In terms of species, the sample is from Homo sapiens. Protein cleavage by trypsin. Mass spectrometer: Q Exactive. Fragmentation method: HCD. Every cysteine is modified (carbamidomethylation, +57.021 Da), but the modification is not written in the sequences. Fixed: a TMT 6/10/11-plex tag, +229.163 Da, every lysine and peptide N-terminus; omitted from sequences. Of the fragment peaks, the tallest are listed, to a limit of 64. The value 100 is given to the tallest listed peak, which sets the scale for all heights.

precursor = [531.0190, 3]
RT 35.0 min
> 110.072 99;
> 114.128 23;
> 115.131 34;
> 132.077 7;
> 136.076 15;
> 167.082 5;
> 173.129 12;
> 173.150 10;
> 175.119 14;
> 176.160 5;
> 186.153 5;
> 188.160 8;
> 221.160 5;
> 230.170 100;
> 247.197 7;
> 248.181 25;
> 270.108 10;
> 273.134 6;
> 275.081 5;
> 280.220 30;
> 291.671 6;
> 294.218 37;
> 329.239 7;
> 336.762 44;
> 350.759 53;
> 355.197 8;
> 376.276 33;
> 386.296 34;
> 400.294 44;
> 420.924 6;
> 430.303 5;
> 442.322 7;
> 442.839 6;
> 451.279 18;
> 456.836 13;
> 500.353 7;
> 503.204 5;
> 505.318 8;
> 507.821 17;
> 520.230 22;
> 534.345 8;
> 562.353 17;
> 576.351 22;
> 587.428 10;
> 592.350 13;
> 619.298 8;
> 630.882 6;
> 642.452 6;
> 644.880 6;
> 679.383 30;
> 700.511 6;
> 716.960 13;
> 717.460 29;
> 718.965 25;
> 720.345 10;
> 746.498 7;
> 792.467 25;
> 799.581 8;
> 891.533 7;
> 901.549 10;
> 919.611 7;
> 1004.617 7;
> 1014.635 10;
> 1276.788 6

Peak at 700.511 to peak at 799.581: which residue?
Difference 99.070, in line with valine (V) (residue mass 99.068).

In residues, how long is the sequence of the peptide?
Length: 8 residues.

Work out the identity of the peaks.
intact tag 230.170, b1²⁺ 294.218, b2²⁺ 350.759, y1 376.276, b3²⁺ 400.294, b4²⁺ 456.836, b5²⁺ 500.353, y2 505.318, b1 587.428, y3 592.350, y4 679.383, b2 700.511, y5 792.467, b3 799.581, y6 891.533, y7 1004.617

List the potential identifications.
1) KLVLSSEK	0.99

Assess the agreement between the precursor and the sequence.
With a calculated m/z of 531.0181, the error comes to +1.7 ppm.